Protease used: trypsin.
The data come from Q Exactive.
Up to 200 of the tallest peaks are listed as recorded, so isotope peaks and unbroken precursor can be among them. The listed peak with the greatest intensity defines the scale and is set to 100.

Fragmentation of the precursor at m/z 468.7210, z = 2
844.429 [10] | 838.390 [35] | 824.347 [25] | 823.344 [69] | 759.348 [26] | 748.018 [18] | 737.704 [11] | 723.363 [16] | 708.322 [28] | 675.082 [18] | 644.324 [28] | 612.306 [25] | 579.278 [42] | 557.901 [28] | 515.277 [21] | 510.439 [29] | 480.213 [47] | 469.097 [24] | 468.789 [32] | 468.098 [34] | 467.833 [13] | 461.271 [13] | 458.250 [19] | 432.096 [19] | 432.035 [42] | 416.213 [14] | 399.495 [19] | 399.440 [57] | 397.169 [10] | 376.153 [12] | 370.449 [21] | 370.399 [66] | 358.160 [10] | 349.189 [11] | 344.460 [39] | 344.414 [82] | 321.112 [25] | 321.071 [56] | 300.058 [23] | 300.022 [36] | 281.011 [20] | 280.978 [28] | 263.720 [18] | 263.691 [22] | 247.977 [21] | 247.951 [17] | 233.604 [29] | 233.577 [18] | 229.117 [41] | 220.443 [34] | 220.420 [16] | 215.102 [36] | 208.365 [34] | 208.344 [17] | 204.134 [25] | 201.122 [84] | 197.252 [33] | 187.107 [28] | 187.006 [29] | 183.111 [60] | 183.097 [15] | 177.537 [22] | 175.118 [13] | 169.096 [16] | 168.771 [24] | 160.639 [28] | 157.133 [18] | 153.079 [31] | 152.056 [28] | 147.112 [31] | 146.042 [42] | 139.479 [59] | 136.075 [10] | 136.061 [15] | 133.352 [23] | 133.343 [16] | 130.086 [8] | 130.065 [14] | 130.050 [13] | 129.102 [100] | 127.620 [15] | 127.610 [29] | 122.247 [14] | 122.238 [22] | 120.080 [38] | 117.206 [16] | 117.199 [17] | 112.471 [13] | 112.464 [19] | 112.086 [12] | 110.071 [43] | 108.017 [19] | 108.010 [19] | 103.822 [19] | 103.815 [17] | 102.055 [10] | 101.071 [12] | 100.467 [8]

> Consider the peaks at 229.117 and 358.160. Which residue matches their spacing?
For a gap of 129.043, the match is glutamate (E), with residue mass 129.043.

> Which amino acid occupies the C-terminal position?
Lysine, K.

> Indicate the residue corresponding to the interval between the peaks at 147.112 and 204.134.
They sit 57.022 apart, and that matches glycine (G) (residue mass 57.021).

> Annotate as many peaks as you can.
- y1-H2O+, 129.10
- a2+, 201.12
- y7+, 823.34
- y4+, 480.21
- y5+, 579.28
- b2+, 229.12
- y1+, 147.11
- y2-NH3+, 187.11
- y6+, 708.32
- y6-CH4SO+, 644.32
- y7-CH4SO+, 759.35
- y2+, 204.13
- y7+ isotope, 824.35
- y5-CH4SO+, 515.28
- y4-CH4SO+, 416.21
- b3+, 358.16
- E immonium, 102.06
- y1-NH3+, 130.09

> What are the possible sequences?
LDEVM(ox)EGK
How sure: 99%

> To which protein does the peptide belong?
Peptide chain release factor 1 (prfA, P0A7I2, Escherichia coli), residues 329 to 336.

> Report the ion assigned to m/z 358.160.
m/z 358.160 is assigned as b3+, that is, the first 3 residues (LDE), charge 1+.

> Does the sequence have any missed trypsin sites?
Zero missed sites.